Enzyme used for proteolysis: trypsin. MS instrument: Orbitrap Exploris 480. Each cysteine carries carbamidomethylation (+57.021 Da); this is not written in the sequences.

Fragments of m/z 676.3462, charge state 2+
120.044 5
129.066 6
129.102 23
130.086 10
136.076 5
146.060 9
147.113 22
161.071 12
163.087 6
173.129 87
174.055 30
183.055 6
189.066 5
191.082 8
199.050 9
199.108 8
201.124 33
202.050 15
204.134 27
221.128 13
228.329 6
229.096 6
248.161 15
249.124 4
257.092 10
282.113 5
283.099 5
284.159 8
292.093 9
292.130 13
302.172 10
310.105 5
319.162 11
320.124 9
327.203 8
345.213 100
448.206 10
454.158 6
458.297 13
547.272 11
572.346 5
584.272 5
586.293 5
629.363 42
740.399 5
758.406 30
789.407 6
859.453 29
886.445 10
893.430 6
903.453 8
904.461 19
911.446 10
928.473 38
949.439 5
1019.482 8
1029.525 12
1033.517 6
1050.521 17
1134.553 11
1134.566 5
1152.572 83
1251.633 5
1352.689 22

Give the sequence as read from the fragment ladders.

Precursor neutral mass is 1350.678 Da (m/z 676.3462, charge state 2+).

Beginning at water plus a proton (19.018), read the y ions from the C-terminus:
y1 147.113: +128.095 = K
y2 204.134: +57.021 = G
y3 319.162: +115.028 = D
y4 448.206: +129.044 = E
y5 547.272: +99.066 = V
y7 789.407: +242.135 = a gap (could be E + L/I, or K + N, in either order)
y8 903.453: +114.046 = N
y9 1050.521: +147.068 = F
MH+ minus the last y ion: 301.16 = a gap, left open

b ions in order from the N-terminus, measured from a proton (1.007):
b2 201.124: +200.117 = a gap (could be L/I + S, or T + V, in either order)
b3 302.172: +101.048 = T

What the steps support is [200.117 Da]TFN[242.135 Da]VEDGK; they leave the rest open.

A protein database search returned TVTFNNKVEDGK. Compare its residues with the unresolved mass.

- TV: calculated 200.116, observed 200.117
- NK: calculated 242.138, observed 242.135
Its calculated mass is 1350.678 Da, and the precursor gives 1350.678.

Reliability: 99%
Explained peaks:
  129.102 y_1-H2O
  130.086 y_1-NH3
  147.113 y_1
  173.129 a_2
  201.124 b_2
  204.134 y_2
  284.159 b_3-H2O
  302.172 b_3
  319.162 y_3
  448.206 y_4
  547.272 y_5
  789.407 y_7
  903.453 y_8
  1050.521 y_9
  1134.553 y_10-NH3